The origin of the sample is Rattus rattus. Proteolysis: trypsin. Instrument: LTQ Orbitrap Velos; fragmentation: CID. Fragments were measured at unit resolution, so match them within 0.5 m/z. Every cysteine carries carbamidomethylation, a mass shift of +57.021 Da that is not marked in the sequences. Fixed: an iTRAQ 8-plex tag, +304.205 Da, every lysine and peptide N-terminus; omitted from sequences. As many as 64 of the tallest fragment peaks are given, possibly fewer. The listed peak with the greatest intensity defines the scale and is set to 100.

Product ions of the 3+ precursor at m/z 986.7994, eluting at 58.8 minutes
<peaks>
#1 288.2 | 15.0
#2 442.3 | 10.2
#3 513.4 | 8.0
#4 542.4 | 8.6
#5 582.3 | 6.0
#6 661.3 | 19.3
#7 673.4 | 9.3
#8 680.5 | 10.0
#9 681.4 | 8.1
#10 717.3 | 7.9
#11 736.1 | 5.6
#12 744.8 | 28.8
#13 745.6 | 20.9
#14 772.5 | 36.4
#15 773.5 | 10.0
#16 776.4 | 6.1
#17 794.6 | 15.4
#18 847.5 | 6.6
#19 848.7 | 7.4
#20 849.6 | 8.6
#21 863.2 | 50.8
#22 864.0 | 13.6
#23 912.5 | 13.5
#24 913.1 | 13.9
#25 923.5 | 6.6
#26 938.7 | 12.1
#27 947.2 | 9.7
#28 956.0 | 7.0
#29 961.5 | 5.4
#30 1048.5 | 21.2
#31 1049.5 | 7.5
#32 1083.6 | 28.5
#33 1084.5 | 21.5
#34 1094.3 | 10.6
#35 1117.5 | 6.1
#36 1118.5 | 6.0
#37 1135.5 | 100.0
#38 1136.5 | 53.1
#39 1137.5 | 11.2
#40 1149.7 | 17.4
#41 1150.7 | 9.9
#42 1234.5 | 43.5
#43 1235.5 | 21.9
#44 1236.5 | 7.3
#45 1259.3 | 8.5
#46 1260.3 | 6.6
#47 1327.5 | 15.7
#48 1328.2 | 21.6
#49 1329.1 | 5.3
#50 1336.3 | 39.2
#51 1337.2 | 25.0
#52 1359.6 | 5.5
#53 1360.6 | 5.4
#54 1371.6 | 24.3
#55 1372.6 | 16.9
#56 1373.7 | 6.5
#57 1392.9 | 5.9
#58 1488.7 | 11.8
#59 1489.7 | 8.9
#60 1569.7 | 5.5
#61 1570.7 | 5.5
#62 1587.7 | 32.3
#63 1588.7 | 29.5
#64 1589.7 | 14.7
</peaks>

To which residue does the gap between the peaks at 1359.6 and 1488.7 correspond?
Gap 129.1: glutamate (E), residue mass 129.0.

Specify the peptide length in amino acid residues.
23 residues long.

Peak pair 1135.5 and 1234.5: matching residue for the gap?
The gap equals 99.0 and corresponds to valine (V), which has a residue mass of 99.1.

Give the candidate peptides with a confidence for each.
HACVPVDFEEVHVSSNADEEDIR
Assignment confidence: firm

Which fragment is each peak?
288.2 y2; 442.3 b1; 513.4 b2; 542.4 b7++; 661.3 y5; 673.4 b3; 680.5 b9++; 736.1 y13++; 744.8 b10++; 772.5 b4; 773.5 b4 isotope; 776.4 y6; 794.6 b11++; 847.5 y7; 863.2 b12++; 912.5 b13++; 938.7 y16++; 947.2 b14-H2O++; 956.0 b14++; 961.5 y8; 1048.5 y9; 1049.5 y9 isotope; 1083.6 b7; 1084.5 b7 isotope; 1094.3 y19++; 1117.5 y10-H2O; 1135.5 y10; 1136.5 y10 isotope; 1149.7 b18++; 1234.5 y11; 1235.5 y11 isotope; 1259.3 y22++; 1336.3 b21++; 1359.6 b9; 1360.6 b9 isotope; 1371.6 y12; 1372.6 y12 isotope; 1392.9 b22++; 1488.7 b10; 1489.7 b10 isotope; 1587.7 b11; 1588.7 b11 isotope

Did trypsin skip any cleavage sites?
There are none.

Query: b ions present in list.
b1, b2, b3, b4, b7, b9, b10, b11, b12, b13, b14, b18, b21 and b22.

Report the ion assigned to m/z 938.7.
The m/z 938.7 peak is y16++, meaning the last 16 residues (FEEVHVSSNADEEDIR), charge 2+.